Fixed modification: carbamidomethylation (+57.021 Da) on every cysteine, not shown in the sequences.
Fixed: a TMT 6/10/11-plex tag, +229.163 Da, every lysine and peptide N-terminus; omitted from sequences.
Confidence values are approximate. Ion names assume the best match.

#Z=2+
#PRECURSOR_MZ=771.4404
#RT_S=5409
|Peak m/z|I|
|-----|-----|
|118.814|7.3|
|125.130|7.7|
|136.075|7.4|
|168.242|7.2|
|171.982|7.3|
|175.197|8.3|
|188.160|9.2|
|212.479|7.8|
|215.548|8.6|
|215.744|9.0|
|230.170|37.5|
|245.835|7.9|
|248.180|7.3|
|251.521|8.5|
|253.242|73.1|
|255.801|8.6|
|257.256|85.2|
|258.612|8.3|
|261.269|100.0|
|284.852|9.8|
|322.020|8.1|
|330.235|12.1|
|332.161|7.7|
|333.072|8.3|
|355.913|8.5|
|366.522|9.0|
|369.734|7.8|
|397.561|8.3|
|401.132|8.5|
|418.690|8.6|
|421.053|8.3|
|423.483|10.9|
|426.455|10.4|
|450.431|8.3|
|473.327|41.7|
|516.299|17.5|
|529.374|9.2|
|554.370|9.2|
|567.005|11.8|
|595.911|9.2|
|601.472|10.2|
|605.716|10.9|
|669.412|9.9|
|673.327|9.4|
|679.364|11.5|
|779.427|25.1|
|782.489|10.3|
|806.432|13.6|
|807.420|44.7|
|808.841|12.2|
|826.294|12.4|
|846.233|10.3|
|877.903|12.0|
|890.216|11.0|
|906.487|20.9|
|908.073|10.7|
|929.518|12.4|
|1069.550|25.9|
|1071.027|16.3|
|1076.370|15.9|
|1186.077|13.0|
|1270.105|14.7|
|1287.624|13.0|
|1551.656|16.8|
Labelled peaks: {"473.327": "y2", "516.299": "b3", "679.364": "b4", "807.420": "b5", "906.487": "b6", "1069.550": "b7", "330.235": "a1", "779.427": "a5", "136.075": "imm. Y", "230.170": "cleaved tag"}
Proposed sequence: QASYQVYPK [98%]
PTMs: only the fixed ones; Precursor error: +0.5 ppm; Share of listed intensity explained: 24%; Organism: Mytilus galloprovincialis; Order taken from the database: Q1-S3, P8-K9

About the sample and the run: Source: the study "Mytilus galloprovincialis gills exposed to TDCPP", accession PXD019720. The analysed material came from Mytilus galloprovincialis. Sample details: run type: fraction series; material: gills; mixed conditions: control, solvent control (acetone) and TDCPP 10 µg/L at 7 and 28 days; extract: high pH reversed-phase peptide fraction; fraction: fraction 5. The digest was prepared with trypsin. MS used: LTQ Orbitrap Elite.